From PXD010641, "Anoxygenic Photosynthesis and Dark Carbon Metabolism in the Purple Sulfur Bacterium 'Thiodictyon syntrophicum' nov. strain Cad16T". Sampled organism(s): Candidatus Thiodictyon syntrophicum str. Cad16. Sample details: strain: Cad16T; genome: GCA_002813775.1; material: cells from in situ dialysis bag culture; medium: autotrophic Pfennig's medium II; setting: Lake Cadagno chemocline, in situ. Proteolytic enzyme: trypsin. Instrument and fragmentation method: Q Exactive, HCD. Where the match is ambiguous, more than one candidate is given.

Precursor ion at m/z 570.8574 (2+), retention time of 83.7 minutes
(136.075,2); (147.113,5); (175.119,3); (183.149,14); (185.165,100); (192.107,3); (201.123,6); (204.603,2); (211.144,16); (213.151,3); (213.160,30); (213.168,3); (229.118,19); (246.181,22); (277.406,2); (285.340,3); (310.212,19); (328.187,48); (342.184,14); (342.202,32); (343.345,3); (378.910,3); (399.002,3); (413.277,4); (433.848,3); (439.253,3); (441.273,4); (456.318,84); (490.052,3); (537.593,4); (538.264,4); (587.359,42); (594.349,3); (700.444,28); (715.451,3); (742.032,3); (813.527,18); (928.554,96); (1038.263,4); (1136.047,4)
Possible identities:
1. VIDLIMPIVK (99%)
Chemical formula: C54H97N11O13S
Calculated mass: 1139.6988 Da
Matched intensity: 90%
Measured neutral mass: 1139.700 Da
Order taken from the database: V1-I2, P7-I8
Ion assignments:
(136.075,2) "n/a"; (147.113,5) "y1+"; (175.119,3) "n/a"; (183.149,14) "internal PI-CO"; (185.165,100) "a2+"; (192.107,3) "n/a"; (201.123,6) "internal ID-CO"; (204.603,2) "n/a"; (211.144,16) "internal PI"; (213.151,3) "n/a"; (213.160,30) "b2+"; (213.168,3) "n/a"; (229.118,19) "internal ID"; (246.181,22) "y2+"; (277.406,2) "n/a"; (285.340,3) "n/a"; (310.212,19) "internal PIV"; (328.187,48) "b3+"; (342.184,14) "internal IMP"; (342.202,32) "internal IDL"; (343.345,3) "n/a"; (378.910,3) "n/a"; (399.002,3) "n/a"; (413.277,4) "a4+"; (433.848,3) "n/a"; (439.253,3) "n/a"; (441.273,4) "b4+"; (456.318,84) "y4+"; (490.052,3) "n/a"; (537.593,4) "n/a"; (538.264,4) "n/a"; (587.359,42) "y5+"; (594.349,3) "n/a"; (700.444,28) "y6+"; (715.451,3) "n/a"; (742.032,3) "n/a"; (813.527,18) "y7+"; (928.554,96) "y8+"; (1038.263,4) "n/a"; (1136.047,4) "n/a"